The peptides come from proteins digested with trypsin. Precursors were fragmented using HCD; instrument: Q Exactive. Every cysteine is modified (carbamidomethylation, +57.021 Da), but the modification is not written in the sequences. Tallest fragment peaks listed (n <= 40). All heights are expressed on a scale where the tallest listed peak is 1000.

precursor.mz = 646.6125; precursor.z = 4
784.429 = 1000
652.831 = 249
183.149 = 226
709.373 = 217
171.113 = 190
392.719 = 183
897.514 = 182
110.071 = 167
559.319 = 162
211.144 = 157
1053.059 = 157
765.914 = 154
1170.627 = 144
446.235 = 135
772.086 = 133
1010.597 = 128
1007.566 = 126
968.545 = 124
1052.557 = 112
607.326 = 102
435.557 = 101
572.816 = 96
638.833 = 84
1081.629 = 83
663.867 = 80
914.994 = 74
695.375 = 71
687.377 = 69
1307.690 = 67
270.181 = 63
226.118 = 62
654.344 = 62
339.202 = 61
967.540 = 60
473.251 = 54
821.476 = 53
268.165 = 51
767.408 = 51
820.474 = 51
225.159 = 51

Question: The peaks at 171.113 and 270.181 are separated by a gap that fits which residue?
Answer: The two peaks differ by 99.068; this matches valine (V), residue mass 99.068.

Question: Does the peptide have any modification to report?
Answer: None to report.

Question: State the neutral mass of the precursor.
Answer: Evaluating 4 × (m/z − 1.00728) gives 2582.421 Da.

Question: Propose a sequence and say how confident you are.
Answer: LGVPLGAFHASLLHCLLPQLSSPR
Est. probability: 99%
Close rivals: none found

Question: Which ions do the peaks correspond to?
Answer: imm(H) (110.071), b2 (171.113), internal-PL-CO (183.149), internal-PL (211.144), internal-PQ (226.118), internal-PLG (268.165), b3 (270.181), internal-LPQ (339.202), y7^2 (392.719), y4 (446.235), y5 (559.319), y11^2 (654.344), y6 (687.377), y7-NH3 (767.408), y21^3 (772.086), y7 (784.429), y8 (897.514), y16^2 (914.994), y9 (1010.597), y19^2 (1052.557), y19^2+i (1053.059), y10 (1170.627), y11 (1307.690)